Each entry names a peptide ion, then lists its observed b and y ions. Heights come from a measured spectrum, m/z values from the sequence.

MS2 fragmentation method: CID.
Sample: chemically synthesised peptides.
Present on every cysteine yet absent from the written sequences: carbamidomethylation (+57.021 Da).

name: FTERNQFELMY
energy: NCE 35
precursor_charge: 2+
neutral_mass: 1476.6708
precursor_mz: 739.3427
mz: [249.123, 313.122, 378.166, 426.206, 462.222, 526.743, 534.267, 555.248, 583.285, 615.285, 648.806, 702.317, 776.369, 830.375, 923.437, 944.418, 1052.480, 1100.519, 1165.564, 1229.562, 1296.604, 1330.610]
intensity: [1, 13, 1, 4, 1, 6, 3, 3, 75, 1, 100, 4, 6, 1, 9, 1, 17, 1, 33, 1, 3, 1]
assignment: ["b2", "y2", "b3", "y3", "b7^2", "b8^2", "b4", "y4", "b9^2", "y9^2", "b10^2", "y5", "b6", "y6", "b7", "y7", "b8", "y8", "b9", "y9", "b10", "y10"]

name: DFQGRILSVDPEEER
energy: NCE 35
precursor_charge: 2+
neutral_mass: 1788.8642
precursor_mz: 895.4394
mz: [304.162, 433.204, 437.201, 448.183, 459.246, 537.259, 562.247, 566.293, 593.801, 604.284, 659.299, 679.341, 700.362, 743.862, 764.392, 774.326, 808.384, 830.452, 837.926, 873.395, 917.484, 960.427, 1016.552, 1073.511, 1131.579, 1186.595, 1228.632, 1342.696, 1357.675, 1486.717, 1615.760]
intensity: [2, 4, 1, 1, 2, 1, 1, 1, 1, 2, 100, 1, 2, 1, 2, 4, 2, 4, 34, 4, 1, 2, 10, 2, 92, 2, 1, 1, 3, 2, 3]
assignment: ["y2", "y3", "y7^2", "b4", "b8^2", "y9^2", "y4", "b10^2", "y10^2", "b5", "y5", "b12^2", "y12^2", "b13^2", "y13^2", "y6", "b14^2", "b7", "y14^2", "y7", "b8", "y8", "b9", "y9", "b10", "y10", "b11", "y11", "b12", "b13", "b14"]

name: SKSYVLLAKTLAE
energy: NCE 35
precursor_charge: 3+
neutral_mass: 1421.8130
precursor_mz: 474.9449
mz: [148.060, 216.134, 219.098, 233.618, 281.166, 283.153, 303.166, 316.684, 332.182, 339.695, 373.226, 396.237, 429.768, 431.755, 433.229, 466.230, 479.303, 495.803, 546.327, 560.834, 561.324, 565.298, 602.869, 632.361, 638.387, 668.398, 678.382, 745.445, 791.466, 858.529, 862.503, 990.598]
intensity: [11, 6, 16, 1, 1, 1, 1, 9, 2, 29, 38, 56, 12, 26, 4, 2, 1, 3, 6, 1, 31, 26, 61, 85, 100, 1, 42, 34, 8, 2, 4, 1]
assignment: ["y1", "b2", "y2", "b4^2", "y5^2", "b5^2", "b3", "y6^2", "y3", "b6^2", "y7^2", "b7^2", "y8^2", "b8^2", "y4", "b4", "y9^2", "b9^2", "b10^2", "y10^2", "y5", "b5", "b11^2", "y6", "b12^2", "y12^2", "b6", "y7", "b7", "y8", "b8", "b9"]

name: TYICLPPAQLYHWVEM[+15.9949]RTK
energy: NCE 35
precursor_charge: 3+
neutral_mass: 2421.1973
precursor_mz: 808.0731
mz: [248.160, 265.118, 276.152, 378.202, 390.208, 404.262, 483.247, 538.233, 551.297, 633.308, 651.317, 680.340, 729.366, 748.370, 753.880, 779.408, 789.398, 837.925, 845.423, 871.940, 886.451, 916.460, 942.993, 965.487, 1023.008, 1044.518, 1088.029, 1102.546, 1138.553, 1161.082, 1265.609, 1378.694]
intensity: [1, 2, 1, 2, 2, 1, 1, 4, 1, 6, 8, 1, 3, 3, 5, 9, 90, 1, 1, 1, 100, 2, 28, 1, 49, 1, 1, 1, 1, 1, 1, 1]
assignment: ["y2", "b2", "y4^2", "b3", "y6^2", "y3", "y7^2", "b4", "y4", "y9^2", "b5", "y5", "b12^2", "b6", "y11^2", "y6", "y12^2", "y13^2", "b7", "b14^2", "y14^2", "b8", "y15^2", "y7", "y16^2", "b9", "b17^2", "y8", "b18^2", "y18^2", "y9", "y10"]

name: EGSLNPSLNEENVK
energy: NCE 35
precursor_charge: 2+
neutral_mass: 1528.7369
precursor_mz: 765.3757
mz: [246.181, 274.103, 360.224, 387.187, 423.222, 489.267, 501.230, 515.264, 572.286, 598.283, 618.309, 628.828, 672.344, 685.315, 700.854, 732.352, 798.399, 845.436, 912.442, 932.468, 1029.521, 1041.485, 1143.564, 1170.527, 1256.648, 1284.570, 1343.680, 1383.639, 1400.702]
intensity: [1, 1, 1, 1, 1, 3, 9, 4, 4, 1, 3, 1, 1, 1, 1, 13, 2, 4, 1, 4, 100, 1, 16, 1, 1, 1, 1, 2, 1]
assignment: ["y2", "b3", "y3", "b4", "y7^2", "y4", "b5", "y9^2", "y10^2", "b6", "y5", "y11^2", "y12^2", "b7", "y13^2", "y6", "b8", "y7", "b9", "y8", "y9", "b10", "y10", "b11", "y11", "b12", "y12", "b13", "y13"]

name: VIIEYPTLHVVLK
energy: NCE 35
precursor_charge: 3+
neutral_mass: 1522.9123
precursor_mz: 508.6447
mz: [147.113, 213.160, 260.197, 298.200, 326.244, 354.742, 359.265, 405.266, 453.792, 455.286, 458.334, 533.800, 535.324, 583.334, 595.393, 599.845, 618.350, 632.869, 689.411, 708.477, 712.929, 715.403, 809.524, 816.450, 906.577, 929.534, 1066.593, 1069.641, 1165.662, 1198.683]
intensity: [1, 100, 1, 1, 13, 1, 1, 1, 17, 12, 1, 1, 78, 1, 3, 52, 3, 1, 1, 1, 25, 1, 1, 1, 13, 1, 1, 5, 1, 1]
assignment: ["y1", "b2", "y2", "y5^2", "b3", "y6^2", "y3", "y7^2", "y8^2", "b4", "y4", "b9^2", "y9^2", "b10^2", "y5", "y10^2", "b5", "b11^2", "b12^2", "y6", "y12^2", "b6", "y7", "b7", "y8", "b8", "b9", "y9", "b10", "y10"]

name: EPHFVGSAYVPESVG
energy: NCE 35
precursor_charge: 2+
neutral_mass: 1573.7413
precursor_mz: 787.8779
mz: [227.103, 262.140, 364.162, 391.182, 413.198, 488.235, 511.230, 544.264, 587.304, 610.298, 657.312, 667.320, 700.828, 723.357, 750.362, 750.367, 754.352, 821.404, 825.389, 908.436, 965.457, 988.452, 1064.526, 1087.521, 1184.573, 1211.594, 1313.616, 1348.653, 1400.648, 1445.706]
intensity: [3, 1, 1, 1, 6, 77, 1, 1, 8, 3, 3, 1, 17, 5, 46, 46, 1, 1, 3, 1, 2, 8, 1, 100, 1, 1, 3, 1, 1, 1]
assignment: ["b2", "y3", "b3", "y4", "b8^2", "y5", "b4", "b10^2", "y6", "b5", "b12^2", "b6", "b13^2", "y14^2", "b14^2", "y7", "b7", "y8", "b8", "y9", "y10", "b9", "y11", "b10", "b11", "y12", "b12", "y13", "b13", "y14"]

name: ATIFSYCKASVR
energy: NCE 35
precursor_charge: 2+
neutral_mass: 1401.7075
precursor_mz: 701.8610
mz: [274.187, 286.176, 361.219, 432.257, 433.245, 442.226, 485.742, 486.236, 520.277, 521.755, 559.277, 560.352, 565.271, 614.805, 615.819, 666.342, 683.340, 720.382, 843.371, 883.445, 970.477, 971.466, 1042.503, 1117.546, 1129.535, 1228.603, 1230.630]
intensity: [3, 5, 15, 24, 7, 7, 23, 23, 3, 3, 75, 14, 2, 6, 77, 32, 100, 36, 4, 43, 79, 32, 11, 45, 3, 4, 8]
assignment: ["y2", "b3", "y3", "y4", "b4", "y7^2", "y8^2", "b8^2", "b5", "b9^2", "y9^2", "y5", "b10^2", "b11^2", "y10^2", "y11^2", "b6", "y6", "b7", "y7", "y8", "b8", "b9", "y9", "b10", "b11", "y10"]

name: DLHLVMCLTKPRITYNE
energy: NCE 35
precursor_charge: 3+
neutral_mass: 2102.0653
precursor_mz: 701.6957
mz: [229.118, 240.134, 262.103, 355.189, 366.177, 398.203, 425.167, 435.204, 446.730, 479.261, 491.746, 510.777, 526.214, 542.270, 561.301, 578.330, 606.317, 617.843, 639.298, 709.370, 732.894, 763.379, 789.436, 795.400, 812.913, 839.960, 869.401, 869.455, 892.452, 921.492, 937.984, 978.513, 982.485, 994.526, 1020.547, 1083.533, 1121.595, 1211.628, 1234.679, 1308.680, 1394.710, 1464.781, 1525.750]
intensity: [1, 1, 4, 1, 25, 1, 2, 2, 1, 12, 2, 2, 2, 3, 5, 11, 5, 5, 1, 4, 1, 20, 4, 4, 61, 4, 100, 100, 34, 10, 25, 38, 6, 1, 5, 8, 4, 2, 1, 1, 1, 1, 1]
assignment: ["b2", "b4^2", "y2", "b6^2", "b3", "y6^2", "y3", "b7^2", "y7^2", "b4", "b8^2", "y8^2", "y4", "b9^2", "y9^2", "b5", "b10^2", "y10^2", "y5", "b6", "b12^2", "y12^2", "b13^2", "y6", "y13^2", "b14^2", "b7", "y14^2", "y7", "b15^2", "y15^2", "b16^2", "b8", "y16^2", "y8", "b9", "y9", "b10", "y10", "b11", "y11", "b12", "y12"]

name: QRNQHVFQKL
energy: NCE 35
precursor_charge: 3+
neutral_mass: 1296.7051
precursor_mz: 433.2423
mz: [132.102, 143.087, 200.109, 260.197, 264.138, 268.166, 285.167, 317.700, 332.667, 382.202, 386.229, 388.255, 399.210, 450.259, 455.736, 507.280, 519.765, 527.268, 535.324, 583.812, 585.331, 634.392, 664.327, 763.396, 771.451, 899.510, 910.464, 1038.523]
intensity: [7, 1, 1, 20, 1, 2, 2, 6, 85, 79, 10, 5, 4, 1, 27, 4, 53, 18, 67, 100, 29, 34, 19, 8, 2, 1, 4, 1]
assignment: ["y1", "b2^2", "b3^2", "y2", "b4^2", "y4^2", "b2", "y5^2", "b5^2", "b6^2", "y6^2", "y3", "b3", "y7^2", "b7^2", "y8^2", "b8^2", "b4", "y4", "b9^2", "y9^2", "y5", "b5", "b6", "y6", "y7", "b7", "b8"]

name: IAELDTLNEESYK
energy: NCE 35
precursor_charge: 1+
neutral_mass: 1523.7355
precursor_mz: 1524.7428
mz: [526.251, 542.282, 643.330, 655.293, 756.414, 769.336, 870.457, 882.420, 983.468, 999.499, 1098.495, 1128.542, 1211.579, 1215.574, 1340.622, 1378.637, 1411.659]
intensity: [8, 3, 7, 12, 9, 37, 5, 23, 100, 18, 20, 11, 37, 3, 24, 7, 7]
assignment: ["y4", "b5", "b6", "y5", "b7", "y6", "b8", "y7", "y8", "b9", "y9", "b10", "y10", "b11", "y11", "b12", "y12"]

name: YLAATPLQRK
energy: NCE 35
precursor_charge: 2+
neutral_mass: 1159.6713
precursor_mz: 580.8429
mz: [277.155, 303.214, 321.208, 348.192, 371.732, 407.251, 419.229, 431.272, 442.769, 499.311, 507.790, 520.277, 544.357, 617.329, 641.409, 730.413, 742.457, 813.494, 858.472, 884.531, 997.615, 1014.573]
intensity: [22, 6, 7, 20, 4, 9, 6, 9, 59, 11, 1, 11, 4, 1, 100, 1, 45, 24, 1, 51, 1, 2]
assignment: ["b2", "y2", "y5^2", "b3", "y6^2", "y7^2", "b4", "y3", "y8^2", "y9^2", "b9^2", "b5", "y4", "b6", "y5", "b7", "y6", "y7", "b8", "y8", "y9", "b9"]